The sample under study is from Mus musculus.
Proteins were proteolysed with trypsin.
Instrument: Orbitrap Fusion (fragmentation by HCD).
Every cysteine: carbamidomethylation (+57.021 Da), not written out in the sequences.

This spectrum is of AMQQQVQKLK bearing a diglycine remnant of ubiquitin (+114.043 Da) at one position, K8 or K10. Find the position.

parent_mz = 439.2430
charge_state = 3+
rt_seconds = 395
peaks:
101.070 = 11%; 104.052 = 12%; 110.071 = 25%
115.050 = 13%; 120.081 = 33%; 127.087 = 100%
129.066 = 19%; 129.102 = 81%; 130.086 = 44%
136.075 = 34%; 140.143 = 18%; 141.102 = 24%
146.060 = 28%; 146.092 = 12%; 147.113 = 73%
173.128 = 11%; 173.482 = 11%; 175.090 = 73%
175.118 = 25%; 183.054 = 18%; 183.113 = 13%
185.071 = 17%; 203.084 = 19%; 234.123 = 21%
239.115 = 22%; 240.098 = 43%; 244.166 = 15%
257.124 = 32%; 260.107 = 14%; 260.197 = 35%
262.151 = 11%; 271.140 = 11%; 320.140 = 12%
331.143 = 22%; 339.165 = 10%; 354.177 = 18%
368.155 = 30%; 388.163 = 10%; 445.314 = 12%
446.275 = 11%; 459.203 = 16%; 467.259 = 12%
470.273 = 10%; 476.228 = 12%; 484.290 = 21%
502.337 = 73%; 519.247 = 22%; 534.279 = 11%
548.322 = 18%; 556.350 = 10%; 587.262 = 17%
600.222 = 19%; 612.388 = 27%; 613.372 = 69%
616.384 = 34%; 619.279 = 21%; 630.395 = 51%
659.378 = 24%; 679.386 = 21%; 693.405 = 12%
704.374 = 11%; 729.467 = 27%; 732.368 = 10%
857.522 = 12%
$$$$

Modified at K8: AMQQQVQK(+114.04)LK. The ions y1 at 147.113 and y2 at 260.197 fit K8 and not K10.

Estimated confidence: almost certain, 99%
Peak identities: [(129.102, "y1-H2O"), (502.337, "y3"), (175.090, "a2"), (147.113, "y1"), (613.372, "y4-NH3"), (630.395, "y4"), (130.086, "y1-NH3"), (260.197, "y2"), (612.388, "y4-H2O"), (729.467, "y5"), (331.143, "b3"), (484.290, "internal QK(+114.04)L"), (203.084, "b2"), (587.262, "b5"), (459.203, "b4"), (857.522, "y6"), (104.052, "Imm-M"), (101.070, "Imm-Q"), (388.163, "internal MQQ"), (470.273, "internal VQK(+114.04)")]